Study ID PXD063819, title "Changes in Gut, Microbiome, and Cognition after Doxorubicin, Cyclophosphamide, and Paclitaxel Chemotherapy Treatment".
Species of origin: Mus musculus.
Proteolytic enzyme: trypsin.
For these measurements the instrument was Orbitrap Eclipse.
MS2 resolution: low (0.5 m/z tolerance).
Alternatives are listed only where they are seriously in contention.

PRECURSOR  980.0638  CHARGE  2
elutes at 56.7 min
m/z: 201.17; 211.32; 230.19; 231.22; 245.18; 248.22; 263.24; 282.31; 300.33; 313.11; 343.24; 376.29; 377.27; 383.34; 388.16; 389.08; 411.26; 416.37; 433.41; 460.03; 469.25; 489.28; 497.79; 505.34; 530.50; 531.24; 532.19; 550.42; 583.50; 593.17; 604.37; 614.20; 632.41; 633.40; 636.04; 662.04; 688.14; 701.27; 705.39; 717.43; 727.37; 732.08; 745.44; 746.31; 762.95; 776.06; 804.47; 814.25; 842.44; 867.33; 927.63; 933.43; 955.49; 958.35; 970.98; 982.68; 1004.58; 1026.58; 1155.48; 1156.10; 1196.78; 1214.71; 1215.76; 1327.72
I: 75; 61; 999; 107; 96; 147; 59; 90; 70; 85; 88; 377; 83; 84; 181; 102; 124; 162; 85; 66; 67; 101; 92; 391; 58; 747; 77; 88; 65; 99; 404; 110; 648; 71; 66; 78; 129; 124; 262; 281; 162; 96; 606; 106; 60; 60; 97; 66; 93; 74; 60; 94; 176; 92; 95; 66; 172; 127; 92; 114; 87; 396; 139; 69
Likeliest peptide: [TMT6plex]-WDTLPIAEVTVEK[TMT6plex] - almost certain, 99%
Modified residues: a TMT 6/10/11-plex tag on the N-terminus and a TMT 6/10/11-plex tag on K13
Formula: C85[13C]8H149N17[15N]2O26
Mass error: +0.0 ppm
Protein match: Endoplasmic reticulum resident protein 27 (Erp27, Q9D8U3)
Position in protein: 232-244
Protein's organism: Mus musculus
Neutral mass: 1958.113 Da
Peak annotations: 531.24 is b2; 632.41 is b3; 745.44 is b4; 604.37 is y3 or a3; 1214.71 is y9; 505.34 is y2; 376.29 is y1; 717.43 is a4; 705.39 is y4; 388.16 is a1; 955.49 is b6; 1004.58 is y7; 727.37 is b4-H2O; 416.37 is b1; 1215.76 is y9 iso1; 1026.58 is b7; 746.31 is b4 iso1; 804.47 is y5; 970.98 is parent-H2O^2; 933.43 is y6; 842.44 is b5; 1155.48 is b8; 1196.78 is y9-H2O; 377.27 is y1 iso1; 532.19 is b2 iso1; 633.40 is b3 iso1; 927.63 is a6